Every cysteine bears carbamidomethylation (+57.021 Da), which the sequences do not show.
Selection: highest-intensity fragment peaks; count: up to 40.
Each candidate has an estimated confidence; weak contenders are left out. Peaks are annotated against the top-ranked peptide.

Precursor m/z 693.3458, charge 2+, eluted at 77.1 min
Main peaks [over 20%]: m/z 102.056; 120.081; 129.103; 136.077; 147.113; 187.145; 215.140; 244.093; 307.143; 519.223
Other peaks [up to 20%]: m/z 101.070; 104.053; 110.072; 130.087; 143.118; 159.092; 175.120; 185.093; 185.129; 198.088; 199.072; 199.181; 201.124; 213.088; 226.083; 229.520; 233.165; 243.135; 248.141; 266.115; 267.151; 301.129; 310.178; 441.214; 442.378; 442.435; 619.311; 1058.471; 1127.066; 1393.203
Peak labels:
y1 +K: 147.11
y2 +Y: 310.18
y3 +M: 441.21
y8: 1058.47
b2 +TL: 215.14
y1-H2O: 129.10
y1-NH3: 130.09
a2: 187.15
internal IE: 243.14
internal WN: 301.13
E immonium: 102.06
M immonium: 104.05
Y immonium: 136.08
W immonium: 159.09
Proposed sequence: TLIESTWNMYK (99%)
Modified residues: none; Chemical formula: C63H96N14O19S; Matched intensity: 51%; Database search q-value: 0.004; Neutral mass: 1384.677 Da; Residues whose order the peaks leave open: T1-L2, E4-N8

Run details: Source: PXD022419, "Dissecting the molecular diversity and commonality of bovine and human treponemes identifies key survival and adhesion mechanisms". The sample: organism: Treponema sp. T19; material: cell pellet. Proteolysis: trypsin. Instrument of acquisition: Q Exactive.